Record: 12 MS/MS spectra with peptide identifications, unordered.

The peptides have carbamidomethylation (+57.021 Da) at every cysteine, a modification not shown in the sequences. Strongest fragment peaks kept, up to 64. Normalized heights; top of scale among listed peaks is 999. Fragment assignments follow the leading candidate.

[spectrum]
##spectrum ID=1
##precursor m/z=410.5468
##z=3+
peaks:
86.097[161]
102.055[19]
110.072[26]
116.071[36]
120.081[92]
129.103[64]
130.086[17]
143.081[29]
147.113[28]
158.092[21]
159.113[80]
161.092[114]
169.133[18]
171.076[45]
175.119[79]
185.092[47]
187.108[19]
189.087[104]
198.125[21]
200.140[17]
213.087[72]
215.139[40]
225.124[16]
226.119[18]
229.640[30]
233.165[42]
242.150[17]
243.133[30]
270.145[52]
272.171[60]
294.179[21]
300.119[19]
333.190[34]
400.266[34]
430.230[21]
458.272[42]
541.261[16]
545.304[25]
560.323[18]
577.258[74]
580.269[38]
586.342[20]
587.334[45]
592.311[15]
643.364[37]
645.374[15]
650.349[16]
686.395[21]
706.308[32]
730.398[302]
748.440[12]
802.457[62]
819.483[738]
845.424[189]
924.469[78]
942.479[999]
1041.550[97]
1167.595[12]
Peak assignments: 175.119 is y1; 272.171 is y2; 400.266 is y3; 586.342 is y4; 643.364 is y5; 730.398 is y6; 845.424 is y7; 942.479 is y8; 1041.550 is y9; 189.087 is b2; 158.092 is y1-NH3; 924.469 is y8-H2O; 171.076 is b2-H2O; 270.145 is b3-H2O; 161.092 is a2; 159.113 is internal SV-CO; 185.092 is internal PD-CO; 187.108 is internal SV; 213.087 is internal PD; 300.119 is internal PDS
Candidate peptides:
1. TSVPDSGWKPR (0.99)
Observed mass: 1228.619 Da

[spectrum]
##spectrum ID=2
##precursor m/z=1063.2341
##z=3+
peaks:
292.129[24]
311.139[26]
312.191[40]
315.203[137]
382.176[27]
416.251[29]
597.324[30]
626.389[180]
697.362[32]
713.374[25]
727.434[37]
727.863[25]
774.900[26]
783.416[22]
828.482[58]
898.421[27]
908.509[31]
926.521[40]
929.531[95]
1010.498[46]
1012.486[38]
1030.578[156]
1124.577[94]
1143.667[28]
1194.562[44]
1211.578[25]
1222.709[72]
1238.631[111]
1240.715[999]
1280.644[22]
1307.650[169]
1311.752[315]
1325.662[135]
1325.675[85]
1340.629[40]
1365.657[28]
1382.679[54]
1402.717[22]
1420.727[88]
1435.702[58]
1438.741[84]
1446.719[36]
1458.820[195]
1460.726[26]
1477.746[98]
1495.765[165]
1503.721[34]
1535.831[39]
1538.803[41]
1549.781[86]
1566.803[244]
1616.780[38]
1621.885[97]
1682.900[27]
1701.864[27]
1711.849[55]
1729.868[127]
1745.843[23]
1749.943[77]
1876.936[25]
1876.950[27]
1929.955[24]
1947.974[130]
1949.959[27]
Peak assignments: 315.203 is y3; 416.251 is y4; 626.389 is y6; 727.434 is y7; 828.482 is y8; 929.531 is y9; 1030.578 is y10; 1143.667 is y11; 1240.715 is y12; 1311.752 is y13; 1458.820 is y14; 1621.885 is y15; 1749.943 is y17; 783.416 is b8; 1124.577 is b12; 1238.631 is b13; 1325.662 is b14; 1438.741 is b15; 1495.765 is b16; 1566.803 is b17; 1729.868 is b18; 1876.936 is b19; 1947.974 is b20; 1222.709 is y12-H2O; 1307.650 is b14-H2O; 1420.727 is b15-H2O; 1477.746 is b16-H2O; 1549.781 is b17-NH3; 774.900 is b17-H2O++; 1711.849 is b18-H2O; 1929.955 is b20-H2O; 1538.803 is a17; 1701.864 is a18; 292.129 is internal GAY; 311.139 is internal YF; 312.191 is internal PLT; 382.176 is internal AYF
Candidate peptides:
1. IIGFHGSAGGNLNSLGAYFAPLTTTTPLTPAK (0.99)
Observed mass: 3186.680 Da

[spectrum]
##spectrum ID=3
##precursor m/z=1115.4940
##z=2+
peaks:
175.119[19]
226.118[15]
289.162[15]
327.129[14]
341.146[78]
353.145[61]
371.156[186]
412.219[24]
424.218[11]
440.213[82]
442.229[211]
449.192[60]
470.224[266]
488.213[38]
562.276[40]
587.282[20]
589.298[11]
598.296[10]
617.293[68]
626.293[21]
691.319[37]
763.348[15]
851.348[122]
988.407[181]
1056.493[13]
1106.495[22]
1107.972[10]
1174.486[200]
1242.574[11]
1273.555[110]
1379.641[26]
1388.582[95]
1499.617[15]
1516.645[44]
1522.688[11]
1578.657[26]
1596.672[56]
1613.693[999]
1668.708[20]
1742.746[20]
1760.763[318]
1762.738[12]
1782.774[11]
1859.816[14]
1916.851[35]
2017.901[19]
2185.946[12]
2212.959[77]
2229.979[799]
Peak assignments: 175.119 is y1; 289.162 is y2; 449.192 is y3; 562.276 is y4; 691.319 is y5; 851.348 is y6; 988.407 is y7; 1174.486 is y8; 1273.555 is y9; 1388.582 is y10; 1516.645 is y11; 1613.693 is y12; 1760.763 is y13; 1859.816 is y14; 1916.851 is y15; 2017.901 is y16; 371.156 is b4; 470.224 is b5; 617.293 is b6; 1056.493 is b10; 1242.574 is b11; 1379.641 is b12; 1668.708 is b14; 1499.617 is y11-NH3; 1596.672 is y12-NH3; 1742.746 is y13-H2O; 353.145 is b4-H2O; 442.229 is a5; 589.298 is a6; 1106.495 is precursor-H2O++; 2229.979 is precursor; 226.118 is internal PQ; 341.146 is internal PQD; 440.213 is internal PQDV; 488.213 is internal FPQD; 626.293 is internal PQDVW; 763.348 is internal PQDVWH
Candidate peptides:
1. (-17.03)-QTTGVFPQDVWHCEICNR (0.99)
Observed mass: 2228.973 Da

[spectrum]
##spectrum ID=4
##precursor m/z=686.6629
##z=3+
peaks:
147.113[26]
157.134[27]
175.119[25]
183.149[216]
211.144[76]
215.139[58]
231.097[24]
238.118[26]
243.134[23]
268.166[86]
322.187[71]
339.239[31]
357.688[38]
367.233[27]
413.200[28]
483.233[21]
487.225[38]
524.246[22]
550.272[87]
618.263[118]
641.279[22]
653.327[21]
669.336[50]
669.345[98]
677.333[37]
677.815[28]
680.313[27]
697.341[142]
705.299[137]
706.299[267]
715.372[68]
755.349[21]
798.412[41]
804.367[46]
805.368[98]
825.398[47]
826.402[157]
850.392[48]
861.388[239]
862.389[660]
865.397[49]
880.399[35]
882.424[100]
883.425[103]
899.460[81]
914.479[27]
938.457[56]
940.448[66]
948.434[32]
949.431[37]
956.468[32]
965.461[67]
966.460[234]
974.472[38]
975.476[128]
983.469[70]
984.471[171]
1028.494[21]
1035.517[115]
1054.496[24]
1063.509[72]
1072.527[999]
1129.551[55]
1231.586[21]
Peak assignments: 175.119 is y1; 322.187 is b3; 550.272 is b6; 697.341 is b7; 825.398 is b8; 413.200 is b8++; 882.424 is b9; 983.469 is b10; 680.313 is b7-NH3; 965.461 is b10-H2O; 483.233 is b10-H2O++; 157.134 is a2; 669.345 is a7; 883.425 is b9 isotope
Candidate peptides:
1. ALHGGNFQGTPIGVAM(+15.99)DNSR (0.90)
Observed mass: 2056.967 Da

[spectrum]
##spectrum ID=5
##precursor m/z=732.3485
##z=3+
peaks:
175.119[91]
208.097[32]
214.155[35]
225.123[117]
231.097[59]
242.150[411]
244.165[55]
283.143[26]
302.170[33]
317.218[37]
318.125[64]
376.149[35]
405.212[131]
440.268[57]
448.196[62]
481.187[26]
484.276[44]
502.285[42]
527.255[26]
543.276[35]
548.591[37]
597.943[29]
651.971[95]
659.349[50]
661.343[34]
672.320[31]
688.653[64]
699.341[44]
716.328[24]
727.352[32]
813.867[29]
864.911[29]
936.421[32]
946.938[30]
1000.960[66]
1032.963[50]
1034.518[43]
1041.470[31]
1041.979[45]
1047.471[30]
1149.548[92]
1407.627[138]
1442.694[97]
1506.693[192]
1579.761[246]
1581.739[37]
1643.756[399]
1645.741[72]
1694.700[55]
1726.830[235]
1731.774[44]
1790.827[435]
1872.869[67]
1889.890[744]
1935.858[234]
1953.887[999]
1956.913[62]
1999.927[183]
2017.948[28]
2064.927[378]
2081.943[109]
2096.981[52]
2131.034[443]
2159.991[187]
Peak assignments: 317.218 is y3; 1034.518 is y8; 1149.548 is y9; 1407.627 is y11; 1506.693 is y12; 1643.756 is y13; 1790.827 is y14; 1953.887 is y15; 651.971 is y15+++; 2081.943 is y16; 1041.470 is y16++; 242.150 is b2; 405.212 is b3; 716.328 is b11++; 1731.774 is b13; 1442.694 is y12-CH4SO; 1579.761 is y13-CH4SO; 813.867 is y13-NH3++; 1726.830 is y14-CH4SO; 1889.890 is y15-CH4SO; 2017.948 is y16-CH4SO; 2064.927 is y16-NH3; 1032.963 is y16-NH3++; 225.123 is b2-NH3; 214.155 is a2; 448.196 is internal YFH; 1041.979 is y16++ isotope
Candidate peptides:
1. LQYFHVEEDRNWNM(+15.99)GIK (0.99)
Observed mass: 2194.024 Da

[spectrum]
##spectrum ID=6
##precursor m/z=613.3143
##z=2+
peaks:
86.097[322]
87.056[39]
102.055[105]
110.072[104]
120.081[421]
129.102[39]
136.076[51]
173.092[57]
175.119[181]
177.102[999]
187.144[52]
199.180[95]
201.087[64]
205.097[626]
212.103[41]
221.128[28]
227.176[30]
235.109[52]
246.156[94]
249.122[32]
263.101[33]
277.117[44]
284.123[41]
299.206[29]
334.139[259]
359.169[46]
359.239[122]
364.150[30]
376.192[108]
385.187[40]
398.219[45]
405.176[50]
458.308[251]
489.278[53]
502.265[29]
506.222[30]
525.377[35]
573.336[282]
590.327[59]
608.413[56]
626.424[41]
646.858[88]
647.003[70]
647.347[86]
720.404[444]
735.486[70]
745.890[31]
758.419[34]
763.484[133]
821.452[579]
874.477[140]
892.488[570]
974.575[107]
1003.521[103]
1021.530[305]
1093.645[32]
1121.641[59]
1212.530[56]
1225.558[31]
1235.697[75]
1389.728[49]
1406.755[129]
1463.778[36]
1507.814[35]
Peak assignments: 175.119 is y1; 246.156 is y2; 359.239 is y3; 458.308 is y4; 573.336 is y5; 720.404 is y6; 821.452 is y7; 892.488 is y8; 1021.530 is y9; 205.097 is b2; 334.139 is b3; 405.176 is b4; 506.222 is b5; 874.477 is y8-H2O; 1003.521 is y9-H2O; 502.265 is y9-H2O++; 177.102 is a2; 173.092 is internal AT; 201.087 is internal EA; 221.128 is internal TF-CO; 235.109 is internal FD-CO; 249.122 is internal TF; 263.101 is internal FD; 277.117 is internal FE; 364.150 is internal TFD; 86.097 is imm(L/I); 102.055 is imm(E); 120.081 is imm(F)
Candidate peptides:
1. GFEATFDVLAR (0.99)
Observed mass: 1224.614 Da

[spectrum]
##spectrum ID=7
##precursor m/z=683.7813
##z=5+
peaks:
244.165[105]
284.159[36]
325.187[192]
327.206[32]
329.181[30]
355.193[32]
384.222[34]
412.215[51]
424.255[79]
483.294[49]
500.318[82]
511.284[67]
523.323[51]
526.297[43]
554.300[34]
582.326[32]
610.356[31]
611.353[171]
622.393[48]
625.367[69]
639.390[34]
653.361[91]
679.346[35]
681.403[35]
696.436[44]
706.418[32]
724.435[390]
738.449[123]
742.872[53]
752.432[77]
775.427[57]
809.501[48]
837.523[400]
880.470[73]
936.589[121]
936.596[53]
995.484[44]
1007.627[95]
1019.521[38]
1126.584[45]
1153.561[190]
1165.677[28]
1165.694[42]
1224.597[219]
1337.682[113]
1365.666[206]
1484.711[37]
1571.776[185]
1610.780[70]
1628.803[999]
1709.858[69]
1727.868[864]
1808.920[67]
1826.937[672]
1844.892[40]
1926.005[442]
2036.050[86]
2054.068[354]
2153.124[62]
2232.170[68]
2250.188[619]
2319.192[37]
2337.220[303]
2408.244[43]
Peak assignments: 244.165 is y2; 500.318 is y4; 880.470 is y7; 995.484 is y8; 1153.561 is y10; 1224.597 is y11; 1337.682 is y12; 742.872 is y13++; 1571.776 is y14; 1628.803 is y15; 1727.868 is y16; 1826.937 is y17; 1926.005 is y18; 2054.068 is y19; 2153.124 is y20; 2250.188 is y21; 2337.220 is y22; 2408.244 is y23; 483.294 is b6; 611.353 is b8; 724.435 is b9; 837.523 is b10; 936.589 is b11; 1007.627 is b12; 1165.694 is b14; 1610.780 is y15-H2O; 1709.858 is y16-H2O; 1808.920 is y17-H2O; 2036.050 is y19-H2O; 2232.170 is y21-H2O; 2319.192 is y22-H2O; 706.418 is b9-H2O; 696.436 is a9; 284.159 is internal SPV; 325.187 is internal PVQ; 329.181 is internal VAAS; 424.255 is internal PVQV; 523.323 is internal PVQVV; 622.393 is internal PVQVVV
Candidate peptides:
1. VVGGGLAGLLVAASPVQVVVGSFLAGTDHQDQKPK (0.99)
Observed mass: 3413.870 Da

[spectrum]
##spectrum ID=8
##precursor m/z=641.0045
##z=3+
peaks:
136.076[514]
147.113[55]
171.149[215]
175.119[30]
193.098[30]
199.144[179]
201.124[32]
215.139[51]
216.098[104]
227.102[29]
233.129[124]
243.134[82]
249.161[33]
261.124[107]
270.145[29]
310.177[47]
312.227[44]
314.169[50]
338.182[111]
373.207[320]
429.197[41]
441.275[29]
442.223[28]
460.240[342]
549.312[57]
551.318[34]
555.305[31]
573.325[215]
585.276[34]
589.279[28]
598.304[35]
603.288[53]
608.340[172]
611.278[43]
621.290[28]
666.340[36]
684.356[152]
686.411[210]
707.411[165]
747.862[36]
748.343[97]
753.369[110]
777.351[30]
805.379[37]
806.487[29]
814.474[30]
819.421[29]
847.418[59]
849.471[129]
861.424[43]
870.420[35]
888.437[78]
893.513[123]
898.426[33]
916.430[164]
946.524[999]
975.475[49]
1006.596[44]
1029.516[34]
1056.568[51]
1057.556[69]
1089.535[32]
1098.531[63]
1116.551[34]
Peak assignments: 147.113 is y1; 373.207 is y3; 460.240 is y4; 573.325 is y5; 686.411 is y6; 849.471 is y7; 946.524 is y8; 199.144 is b2; 312.227 is b3; 441.275 is b4; 684.356 is b7; 847.418 is b8; 975.475 is b9; 1056.568 is y9-H2O; 1057.556 is y9-NH3; 666.340 is b7-H2O; 171.149 is a2; 819.421 is a8; 201.124 is internal IS; 215.139 is internal LE-CO; 227.102 is internal PE; 233.129 is internal PY-CO; 243.134 is internal LE; 261.124 is internal PY; 314.169 is internal LEA; 429.197 is internal LEAD; 136.076 is imm(Y)
Candidate peptides:
1. VVLEADGYQPYLISPEK (0.99)
Observed mass: 1919.992 Da

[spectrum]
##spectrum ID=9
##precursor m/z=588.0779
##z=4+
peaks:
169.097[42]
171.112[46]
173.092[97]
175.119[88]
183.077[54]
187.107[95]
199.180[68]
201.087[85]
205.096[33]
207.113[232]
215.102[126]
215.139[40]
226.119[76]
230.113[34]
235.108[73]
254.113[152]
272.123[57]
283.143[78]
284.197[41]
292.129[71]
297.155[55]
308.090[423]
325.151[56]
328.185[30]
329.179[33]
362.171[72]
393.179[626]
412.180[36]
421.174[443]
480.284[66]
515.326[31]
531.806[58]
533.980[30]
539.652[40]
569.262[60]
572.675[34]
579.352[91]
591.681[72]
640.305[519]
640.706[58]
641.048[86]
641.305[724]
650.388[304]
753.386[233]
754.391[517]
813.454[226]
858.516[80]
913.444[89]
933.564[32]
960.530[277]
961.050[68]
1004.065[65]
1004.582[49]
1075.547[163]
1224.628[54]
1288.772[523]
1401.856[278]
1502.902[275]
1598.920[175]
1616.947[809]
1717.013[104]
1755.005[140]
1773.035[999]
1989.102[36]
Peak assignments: 175.119 is y1; 933.564 is y7; 531.806 is y8++; 1288.772 is y10; 1401.856 is y11; 1502.902 is y12; 1616.947 is y13; 539.652 is y13+++; 858.516 is y14++; 572.675 is y14+++; 1773.035 is y15; 591.681 is y15+++; 640.706 is y16+++; 1004.065 is y17++; 201.087 is b2; 272.123 is b3; 1598.920 is y13-H2O; 183.077 is b2-H2O; 254.113 is b3-H2O; 325.151 is b4-H2O; 412.180 is b5-H2O; 173.092 is a2; 205.096 is internal FG; 207.113 is internal SF-CO; 215.139 is internal TI; 230.113 is internal AAS; 235.108 is internal SF; 292.129 is internal SFG; 329.179 is internal NTI
Candidate peptides:
1. EAAASFGVNTILLEKYITRPR (0.99)
Observed mass: 2348.282 Da

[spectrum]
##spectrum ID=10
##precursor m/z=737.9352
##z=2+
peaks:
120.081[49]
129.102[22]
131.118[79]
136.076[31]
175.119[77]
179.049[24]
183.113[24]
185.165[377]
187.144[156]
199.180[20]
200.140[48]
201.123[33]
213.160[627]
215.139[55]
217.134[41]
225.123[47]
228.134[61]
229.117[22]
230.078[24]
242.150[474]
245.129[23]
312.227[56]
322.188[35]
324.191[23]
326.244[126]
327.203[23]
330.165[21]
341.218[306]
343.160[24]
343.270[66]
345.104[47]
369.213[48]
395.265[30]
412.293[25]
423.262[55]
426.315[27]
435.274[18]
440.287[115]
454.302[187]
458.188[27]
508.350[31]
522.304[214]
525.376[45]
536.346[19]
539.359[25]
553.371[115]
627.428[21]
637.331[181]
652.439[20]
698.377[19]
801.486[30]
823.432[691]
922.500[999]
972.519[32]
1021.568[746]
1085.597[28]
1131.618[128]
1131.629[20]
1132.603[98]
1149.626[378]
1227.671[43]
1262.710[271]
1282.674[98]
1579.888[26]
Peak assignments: 175.119 is y1; 322.188 is y2; 435.274 is y3; 522.304 is y4; 637.331 is y5; 823.432 is y7; 922.500 is y8; 1021.568 is y9; 1149.626 is y10; 1262.710 is y11; 213.160 is b2; 326.244 is b3; 454.302 is b4; 553.371 is b5; 652.439 is b6; 1131.618 is y10-H2O; 1132.603 is y10-NH3; 536.346 is b5-NH3; 185.165 is a2; 525.376 is a5; 183.113 is internal SI-H2O; 200.140 is internal QV-CO; 201.123 is internal SI; 228.134 is internal QV; 242.150 is internal LQ; 327.203 is internal QVV; 341.218 is internal VLQ; 440.287 is internal VLQV; 120.081 is imm(F)
Candidate peptides:
1. LVLQVVSVDSIFR (0.99)
Observed mass: 1473.856 Da

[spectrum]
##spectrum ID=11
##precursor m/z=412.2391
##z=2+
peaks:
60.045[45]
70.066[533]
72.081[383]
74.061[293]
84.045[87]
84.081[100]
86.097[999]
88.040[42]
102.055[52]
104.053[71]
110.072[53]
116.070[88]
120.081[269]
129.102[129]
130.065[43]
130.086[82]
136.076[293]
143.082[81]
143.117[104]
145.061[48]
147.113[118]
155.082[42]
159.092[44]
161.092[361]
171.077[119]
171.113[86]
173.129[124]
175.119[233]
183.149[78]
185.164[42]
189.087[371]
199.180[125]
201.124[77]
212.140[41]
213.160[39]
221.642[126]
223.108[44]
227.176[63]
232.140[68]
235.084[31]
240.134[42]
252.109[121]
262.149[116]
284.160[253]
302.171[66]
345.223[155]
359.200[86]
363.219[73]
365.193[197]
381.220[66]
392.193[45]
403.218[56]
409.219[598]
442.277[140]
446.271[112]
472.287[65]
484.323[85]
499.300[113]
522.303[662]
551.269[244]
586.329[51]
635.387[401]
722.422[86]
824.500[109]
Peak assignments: 175.119 is y1; 262.149 is y2; 409.219 is y3; 522.303 is y4; 635.387 is y5; 722.422 is y6; 189.087 is b2; 302.171 is b3; 392.193 is y3-NH3; 171.077 is b2-H2O; 284.160 is b3-H2O; 74.061 is a1; 161.092 is a2; 173.129 is internal SL-CO; 199.180 is internal LL-CO; 201.124 is internal SL; 227.176 is internal LL; 60.045 is imm(S); 86.097 is imm(L/I); 120.081 is imm(F)
Candidate peptides:
1. TSLLFSR (0.99)
Observed mass: 822.464 Da

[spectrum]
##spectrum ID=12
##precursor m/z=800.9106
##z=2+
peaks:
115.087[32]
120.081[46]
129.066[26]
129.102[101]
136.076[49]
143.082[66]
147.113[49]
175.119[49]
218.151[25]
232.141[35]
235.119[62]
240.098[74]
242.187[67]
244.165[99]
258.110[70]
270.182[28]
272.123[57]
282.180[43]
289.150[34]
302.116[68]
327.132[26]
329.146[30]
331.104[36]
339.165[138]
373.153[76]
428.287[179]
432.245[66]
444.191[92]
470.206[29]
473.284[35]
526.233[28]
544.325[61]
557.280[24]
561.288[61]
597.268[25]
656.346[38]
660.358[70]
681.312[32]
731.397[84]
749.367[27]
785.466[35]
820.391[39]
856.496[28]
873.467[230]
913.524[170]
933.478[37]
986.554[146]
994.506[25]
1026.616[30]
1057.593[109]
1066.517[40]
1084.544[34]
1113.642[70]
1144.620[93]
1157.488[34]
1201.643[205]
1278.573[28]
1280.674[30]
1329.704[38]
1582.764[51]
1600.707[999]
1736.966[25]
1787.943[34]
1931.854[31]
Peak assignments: 147.113 is y1; 432.245 is y4; 561.288 is y5; 660.358 is y6; 731.397 is y7; 873.467 is y9; 986.554 is y10; 1057.593 is y11; 1144.620 is y12; 1201.643 is y13; 1329.704 is y14; 143.082 is b2; 272.123 is b3; 129.102 is y1-H2O; 656.346 is y14-H2O++; 526.233 is b6-H2O; 597.268 is b7-H2O; 115.087 is a2; 329.146 is internal AEQ
Candidate peptides:
1. AAEQGSALAAAVEGVEK (0.99)
Observed mass: 1599.807 Da

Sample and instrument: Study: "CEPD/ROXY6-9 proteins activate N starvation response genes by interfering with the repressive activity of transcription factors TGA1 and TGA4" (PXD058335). The sample was prepared from Arabidopsis thaliana. Proteins were cut into peptides with trypsin. Instrument used: Q Exactive HF. These are deconvoluted peaks, so an ion of higher charge, the precursor included, can appear at its 1+ m/z.